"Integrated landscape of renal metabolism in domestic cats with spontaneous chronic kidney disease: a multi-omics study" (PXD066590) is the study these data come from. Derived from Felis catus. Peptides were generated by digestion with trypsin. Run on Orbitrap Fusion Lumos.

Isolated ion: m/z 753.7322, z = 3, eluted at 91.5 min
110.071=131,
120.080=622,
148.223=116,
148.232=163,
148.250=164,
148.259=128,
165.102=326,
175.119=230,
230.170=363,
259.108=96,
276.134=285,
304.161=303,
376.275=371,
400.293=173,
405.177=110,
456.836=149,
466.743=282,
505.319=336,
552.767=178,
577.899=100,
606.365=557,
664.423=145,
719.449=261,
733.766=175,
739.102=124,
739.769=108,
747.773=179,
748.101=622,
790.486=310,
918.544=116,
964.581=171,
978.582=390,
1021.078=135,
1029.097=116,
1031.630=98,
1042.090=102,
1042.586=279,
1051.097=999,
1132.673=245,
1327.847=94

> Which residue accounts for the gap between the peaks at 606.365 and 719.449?
The match is leucine or isoleucine (L/I): gap 113.084, residue mass 113.084.

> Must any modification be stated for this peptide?
Yes, the following: a TMT 6/10/11-plex tag on K18.

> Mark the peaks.
376.275,y_1 +K[TMT6plex]
505.319,y_2 +E
606.365,y_3 +T
719.449,y_4 +L
790.486,y_5 +A
918.544,y_6 +Q
1031.630,y_7 +L
1132.673,y_8 +T
276.134,b_2 +FQ
405.177,b_3 +E
259.108,b_2-NH3
110.071,immonium H
120.080,immonium F
230.170,whole tag

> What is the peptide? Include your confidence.
FQEAANSEHLTLQALTEK[TMT6plex] (very strong, 99%)

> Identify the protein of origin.
Cytoskeleton associated protein 4 (CKAP4, A0ABI7ZVG0), residues 323 to 340.

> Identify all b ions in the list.
b2 and b3.

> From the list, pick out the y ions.
y1, y2, y3, y4, y5, y6, y7 and y8.